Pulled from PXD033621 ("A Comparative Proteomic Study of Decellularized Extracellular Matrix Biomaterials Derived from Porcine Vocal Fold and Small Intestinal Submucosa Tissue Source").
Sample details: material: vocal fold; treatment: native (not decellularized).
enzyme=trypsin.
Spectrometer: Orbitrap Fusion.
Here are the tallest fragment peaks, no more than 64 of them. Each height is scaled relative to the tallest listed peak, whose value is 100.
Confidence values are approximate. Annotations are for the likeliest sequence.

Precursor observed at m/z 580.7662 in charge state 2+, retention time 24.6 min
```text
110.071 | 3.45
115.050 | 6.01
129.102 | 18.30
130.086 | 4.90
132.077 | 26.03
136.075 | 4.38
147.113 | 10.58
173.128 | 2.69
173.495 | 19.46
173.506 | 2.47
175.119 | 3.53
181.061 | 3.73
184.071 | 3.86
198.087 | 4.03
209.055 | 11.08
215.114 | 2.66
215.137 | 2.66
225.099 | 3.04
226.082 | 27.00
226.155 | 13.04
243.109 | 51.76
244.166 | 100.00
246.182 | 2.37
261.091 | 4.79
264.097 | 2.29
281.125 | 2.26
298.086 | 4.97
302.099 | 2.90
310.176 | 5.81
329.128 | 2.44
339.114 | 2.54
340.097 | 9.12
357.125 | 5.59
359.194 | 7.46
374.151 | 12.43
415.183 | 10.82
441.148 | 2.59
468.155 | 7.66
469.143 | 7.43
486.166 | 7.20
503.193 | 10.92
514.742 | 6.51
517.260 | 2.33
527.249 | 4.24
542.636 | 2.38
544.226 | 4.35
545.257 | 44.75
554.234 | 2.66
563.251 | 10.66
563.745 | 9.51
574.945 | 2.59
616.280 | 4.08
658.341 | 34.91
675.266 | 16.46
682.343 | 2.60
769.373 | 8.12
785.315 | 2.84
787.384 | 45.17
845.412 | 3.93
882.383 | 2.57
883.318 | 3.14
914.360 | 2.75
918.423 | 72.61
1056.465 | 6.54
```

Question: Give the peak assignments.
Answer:
- y1+, 147.113
- y2+, 244.166
- y3+, 359.194
- y5+, 545.257
- y6+, 658.341
- y7+, 787.384
- y8+, 918.423
- b2+, 243.109
- b3+, 374.151
- b4+, 503.193
- b5+, 616.280
- y1-H2O+, 129.102
- y1-NH3+, 130.086
- y2-H2O+, 226.155
- y5-H2O+, 527.249
- y7-H2O+, 769.373
- y9-H2O++, 514.742
- b2-H2O+, 225.099
- b2-NH3+, 226.082
- b3-NH3+, 357.125
- b4-NH3+, 486.166
- b7-NH3+, 785.315
- a2+, 215.114
- int. ME, 261.091
- int. GED, 302.099
- int. IGED, 415.183

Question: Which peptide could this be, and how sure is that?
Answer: NQMEIGEDPK - 0.99

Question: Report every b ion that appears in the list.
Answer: b2, b3, b4 and b5.

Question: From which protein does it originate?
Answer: Myosin-binding protein C, fast-type (MYBPC2, A0A5G2QJC1), residues 1184 to 1193; the same sequence is also encoded elsewhere (other genes: 5).